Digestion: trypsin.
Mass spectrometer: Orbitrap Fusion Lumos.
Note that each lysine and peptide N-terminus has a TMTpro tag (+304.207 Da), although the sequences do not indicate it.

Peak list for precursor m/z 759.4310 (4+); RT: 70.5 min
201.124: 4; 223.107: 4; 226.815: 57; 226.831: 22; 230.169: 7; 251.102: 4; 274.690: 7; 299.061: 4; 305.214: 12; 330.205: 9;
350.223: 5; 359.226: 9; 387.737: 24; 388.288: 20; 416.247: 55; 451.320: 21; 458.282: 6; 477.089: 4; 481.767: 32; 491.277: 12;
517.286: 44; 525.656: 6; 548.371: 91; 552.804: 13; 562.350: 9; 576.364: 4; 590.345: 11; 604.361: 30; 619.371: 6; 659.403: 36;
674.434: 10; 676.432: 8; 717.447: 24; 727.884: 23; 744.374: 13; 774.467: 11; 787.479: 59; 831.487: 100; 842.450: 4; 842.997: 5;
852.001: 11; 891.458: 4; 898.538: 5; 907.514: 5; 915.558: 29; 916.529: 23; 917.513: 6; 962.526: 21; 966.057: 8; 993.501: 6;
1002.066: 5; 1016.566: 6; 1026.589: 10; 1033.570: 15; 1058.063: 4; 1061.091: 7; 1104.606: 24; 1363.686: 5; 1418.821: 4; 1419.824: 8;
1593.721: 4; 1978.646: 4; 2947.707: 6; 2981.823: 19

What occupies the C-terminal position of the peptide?
K, that is, lysine.

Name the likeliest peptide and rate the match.
GEILGGMAAVEQ[Deamidated]PEKPAAQPK (near certain)

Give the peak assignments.
274.690 (y2(2+)) | 305.214 (tag ion) | 330.205 (y3-NH3(2+)) | 451.320 (y1) | 458.282 (y6(2+)) | 491.277 (b2) | 548.371 (y2) | 562.350 (internal-EK) | 576.364 (a3) | 604.361 (b3) | 659.403 (y3-NH3) | 674.434 (y7(2+)) | 676.432 (y3) | 717.447 (b4) | 774.467 (b5) | 787.479 (y9(2+)) | 831.487 (b6) | 842.997 (y10-H2O(2+)) | 852.001 (y10(2+)) | 898.538 (y6-NH3) | 907.514 (y11-H2O(2+)) | 915.558 (y6) | 916.529 (y11(2+)) | 962.526 (b7) | 966.057 (y12(2+)) | 1033.570 (b8) | 1104.606 (b9)

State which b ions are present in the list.
b2, b3, b4, b5, b6, b7, b8 and b9.

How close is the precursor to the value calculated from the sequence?
Taking 759.4320 as the calculated m/z, the error equals -1.4 ppm.